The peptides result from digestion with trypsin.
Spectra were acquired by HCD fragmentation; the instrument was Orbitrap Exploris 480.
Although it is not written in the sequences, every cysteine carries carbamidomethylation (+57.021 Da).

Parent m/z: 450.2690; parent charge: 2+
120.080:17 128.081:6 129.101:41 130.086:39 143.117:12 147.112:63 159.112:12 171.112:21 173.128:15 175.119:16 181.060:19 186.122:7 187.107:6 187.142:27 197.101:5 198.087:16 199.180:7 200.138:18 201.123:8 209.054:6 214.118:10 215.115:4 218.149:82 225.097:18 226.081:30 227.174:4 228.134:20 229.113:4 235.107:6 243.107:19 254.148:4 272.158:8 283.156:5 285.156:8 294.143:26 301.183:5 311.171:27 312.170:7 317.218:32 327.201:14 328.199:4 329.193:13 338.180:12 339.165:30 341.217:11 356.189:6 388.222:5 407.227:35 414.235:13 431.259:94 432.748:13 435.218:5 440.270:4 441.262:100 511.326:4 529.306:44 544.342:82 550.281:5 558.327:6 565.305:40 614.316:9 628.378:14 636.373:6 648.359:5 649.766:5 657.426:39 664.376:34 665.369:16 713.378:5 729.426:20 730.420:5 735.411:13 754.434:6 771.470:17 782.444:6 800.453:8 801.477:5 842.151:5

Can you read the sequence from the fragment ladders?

In neutral form, the 2+ precursor at m/z 450.2690 has a mass of 898.523 Da.

y ions: C-terminus first, starting mass water plus a proton (19.018):
y1 147.112: +128.094 = K
y2 218.149: +71.037 = A
y3 317.218: +99.069 = V
y4 431.259: +114.041 = N
y5 544.342: +113.083 = L/I
y6 657.426: +113.084 = L/I
y7 771.470: +114.044 = N
From the last y ion to the whole peptide (MH+): 128.06 = Q

Starting from a proton (1.007), the b series reads from the N-terminus:
b2 243.107: +242.100 = a gap that could be N + Q
b3 356.189: +113.082 = L/I

Match: QNLLNVAK, calculated mass 898.524 Da. Telling L from I takes more than these masses.

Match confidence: 99%
Peak assignments:
* 147.112 = y1 +K
* 218.149 = y2 +A
* 317.218 = y3 +V
* 431.259 = y4 +N
* 544.342 = y5 +L
* 657.426 = y6 +L
* 771.470 = y7 +N
* 243.107 = b2 +QN
* 356.189 = b3 +L
* 129.101 = y1-H2O
* 130.086 = y1-NH3
* 200.138 = y2-H2O
* 201.123 = y2-NH3
* 414.235 = y4-NH3
* 225.097 = b2-H2O
* 226.081 = b2-NH3
* 338.180 = b3-H2O
* 339.165 = b3-NH3
* 565.305 = b5-H2O
* 664.376 = b6-H2O
* 735.411 = b7-H2O
* 215.115 = a2
* 328.199 = a3
* 441.262 = p-H2O++
* 143.117 = int(VA-CO)
* 171.112 = int(VA)
* 186.122 = int(NV-CO)
* 199.180 = int(LL-CO)
* 214.118 = int(NV)
* 227.174 = int(LL)
* 228.134 = int(NL)
* 285.156 = int(NVA)
* 327.201 = int(LNV)
* 341.217 = int(NLL)